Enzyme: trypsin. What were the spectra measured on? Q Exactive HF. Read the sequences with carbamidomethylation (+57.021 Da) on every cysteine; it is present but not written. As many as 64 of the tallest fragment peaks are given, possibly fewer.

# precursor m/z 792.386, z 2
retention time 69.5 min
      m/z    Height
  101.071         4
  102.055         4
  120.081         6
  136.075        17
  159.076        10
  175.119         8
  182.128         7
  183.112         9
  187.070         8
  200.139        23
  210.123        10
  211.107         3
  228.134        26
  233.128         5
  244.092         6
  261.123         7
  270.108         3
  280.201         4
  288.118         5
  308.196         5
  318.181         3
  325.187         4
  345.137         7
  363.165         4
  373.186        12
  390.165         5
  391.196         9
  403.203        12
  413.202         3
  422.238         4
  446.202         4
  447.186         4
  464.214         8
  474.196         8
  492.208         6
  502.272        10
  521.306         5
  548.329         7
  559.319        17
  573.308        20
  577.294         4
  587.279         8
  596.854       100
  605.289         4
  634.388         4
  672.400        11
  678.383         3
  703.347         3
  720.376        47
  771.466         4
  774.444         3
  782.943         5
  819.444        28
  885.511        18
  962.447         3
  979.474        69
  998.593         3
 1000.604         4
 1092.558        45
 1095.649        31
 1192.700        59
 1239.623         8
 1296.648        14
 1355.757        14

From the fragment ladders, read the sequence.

A neutral mass of 1582.757 Da follows from the precursor at m/z 792.386 with charge 2+.

y ladder (C-terminus first), start = water + proton (19.018):
y1 175.119: +156.101 = R
y3 403.203: +228.084 = a gap that fits M + P, or N + N (order open)
y4 502.272: +99.069 = V
y5 573.308: +71.036 = A
y6 720.376: +147.068 = F
y7 819.444: +99.068 = V
y8 979.474: +160.030 = C(+57.02)
y9 1092.558: +113.084 = L/I
y10 1239.623: +147.065 = F
y11 1296.648: +57.025 = G
Spacing between the final y ion and MH+: 287.12 = a gap that fits T + W (order open)

b fragments, read from the N-terminus, starting with one proton (1.007):
b2 159.076: +158.069 = a gap that fits A + S, or G + T (order open)
b3 288.118: +129.042 = E
b4 345.137: +57.019 = G
b5 492.208: +147.071 = F
b6 605.289: +113.081 = L/I

The steps fix (158.069 Da)EGFLCVFAV(228.084 Da)R, where a mass stands for residues that they leave open. Leu and Ile weigh the same, so both are written L.

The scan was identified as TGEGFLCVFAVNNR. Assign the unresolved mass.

Gap 158.069 -> TG (158.069)
Gap 228.084 -> NN (228.086)
Calculated mass 1582.756 Da; observed 1582.757 Da.

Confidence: 99%
Peak annotations:
y8	979.474
y6	720.376
y9	1092.558
y7	819.444
y5	573.308
y11	1296.648
y3	403.203
LCV internal	373.186
y4	502.272
b2	159.076
a5	464.214
b5-H2O	474.196
y1	175.119
y10	1239.623
b6-H2O	587.279
b4	345.137
immonium F	120.081
b5	492.208
GEG internal	244.092
b3	288.118
a6	577.294
b6	605.289
immonium E	102.055
GFL internal	318.181
y8-NH3	962.447
b3-H2O	270.108
y6-NH3	703.347
Probably mixed in: QVYPPINVLPSLSR [z=2] - b2 228.134, b3 391.196, y5 559.319, y6 672.400, y7 771.466, y8 885.511, y9 998.593, y10 1095.649, y11 1192.700, y12 1355.757